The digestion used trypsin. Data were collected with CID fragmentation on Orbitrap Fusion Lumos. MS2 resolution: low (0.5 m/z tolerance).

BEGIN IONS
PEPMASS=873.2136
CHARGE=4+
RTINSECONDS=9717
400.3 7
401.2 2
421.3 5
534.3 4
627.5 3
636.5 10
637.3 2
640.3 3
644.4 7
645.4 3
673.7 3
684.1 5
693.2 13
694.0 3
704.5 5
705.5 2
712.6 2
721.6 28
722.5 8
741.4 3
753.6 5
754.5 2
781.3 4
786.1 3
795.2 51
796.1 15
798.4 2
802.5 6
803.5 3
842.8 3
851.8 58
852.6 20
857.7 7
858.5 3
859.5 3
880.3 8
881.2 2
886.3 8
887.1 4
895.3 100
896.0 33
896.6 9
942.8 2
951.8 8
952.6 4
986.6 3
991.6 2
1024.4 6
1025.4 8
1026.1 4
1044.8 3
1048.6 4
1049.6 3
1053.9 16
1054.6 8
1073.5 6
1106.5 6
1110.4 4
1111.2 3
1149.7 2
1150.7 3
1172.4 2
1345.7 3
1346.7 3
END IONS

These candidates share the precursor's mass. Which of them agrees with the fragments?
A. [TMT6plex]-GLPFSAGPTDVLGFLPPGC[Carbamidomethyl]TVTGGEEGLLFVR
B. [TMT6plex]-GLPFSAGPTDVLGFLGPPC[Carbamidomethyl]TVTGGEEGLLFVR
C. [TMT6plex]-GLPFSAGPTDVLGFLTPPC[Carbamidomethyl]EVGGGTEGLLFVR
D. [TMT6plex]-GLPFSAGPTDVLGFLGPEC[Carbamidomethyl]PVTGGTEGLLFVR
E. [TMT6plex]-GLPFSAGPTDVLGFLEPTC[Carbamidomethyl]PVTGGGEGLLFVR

(D)
b and y ions matched: 14 for A, 13 for B, 16 for C, 19 for D and 13 for E.

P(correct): 0.99
Annotated peaks: 400.3 (b2+); 401.2 (b2+ iso1); 421.3 (y3+); 534.3 (y4+); 636.5 (b11++); 644.4 (b4+); 645.4 (b4+ iso1); 693.2 (b12++); 704.5 (y6+); 705.5 (y6+ iso1); 721.6 (b13++); 795.2 (b14++); 802.5 (b6+); 803.5 (b6+ iso1); 851.8 (b15++); 859.5 (b7+); 880.3 (b16++); 895.3 (y17++); 991.6 (y9+); 1048.6 (y10+); 1049.6 (y10+ iso1); 1053.9 (y20++); 1149.7 (y11+); 1345.7 (y13+); 1346.7 (y13+ iso1)